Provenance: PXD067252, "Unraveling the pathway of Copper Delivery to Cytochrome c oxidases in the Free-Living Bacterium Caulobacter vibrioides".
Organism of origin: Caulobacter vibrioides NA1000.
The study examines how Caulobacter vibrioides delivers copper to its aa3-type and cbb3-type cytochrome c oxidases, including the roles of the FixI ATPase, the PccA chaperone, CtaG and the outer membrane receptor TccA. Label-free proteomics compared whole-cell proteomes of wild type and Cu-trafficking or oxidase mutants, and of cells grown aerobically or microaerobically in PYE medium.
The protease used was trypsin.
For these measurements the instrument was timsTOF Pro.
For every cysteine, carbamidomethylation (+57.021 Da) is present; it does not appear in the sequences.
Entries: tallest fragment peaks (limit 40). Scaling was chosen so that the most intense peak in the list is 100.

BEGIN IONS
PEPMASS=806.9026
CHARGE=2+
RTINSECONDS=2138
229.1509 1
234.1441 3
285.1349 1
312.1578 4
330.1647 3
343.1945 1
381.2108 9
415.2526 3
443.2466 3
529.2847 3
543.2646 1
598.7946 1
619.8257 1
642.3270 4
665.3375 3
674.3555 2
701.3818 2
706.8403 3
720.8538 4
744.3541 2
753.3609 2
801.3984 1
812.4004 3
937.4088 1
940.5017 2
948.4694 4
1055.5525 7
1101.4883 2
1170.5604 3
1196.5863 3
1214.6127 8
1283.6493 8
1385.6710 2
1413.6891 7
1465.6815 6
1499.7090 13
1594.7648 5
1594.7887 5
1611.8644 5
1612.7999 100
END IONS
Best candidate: ISEIDDKFHFFSK - very high
Mods: none | Bonds covered: 10 of 12 | Taxon: Caulobacter vibrioides | Observed mass: 1611.791 Da | Order taken from the database: S12-K13
Annotated peaks:
- y2, 234.1441
- b3-H2O, 312.1578
- b3, 330.1647
- y3, 381.2108
- a4, 415.2526
- b4, 443.2466
- b9++, 543.2646
- y10++, 642.3270
- y5, 665.3375
- y11++, 706.8403
- b7, 801.3984
- y6, 812.4004
- y7, 940.5017
- b8, 948.4694
- y9, 1170.5604
- y10, 1283.6493
- y12, 1499.7090
- parent, 1612.7999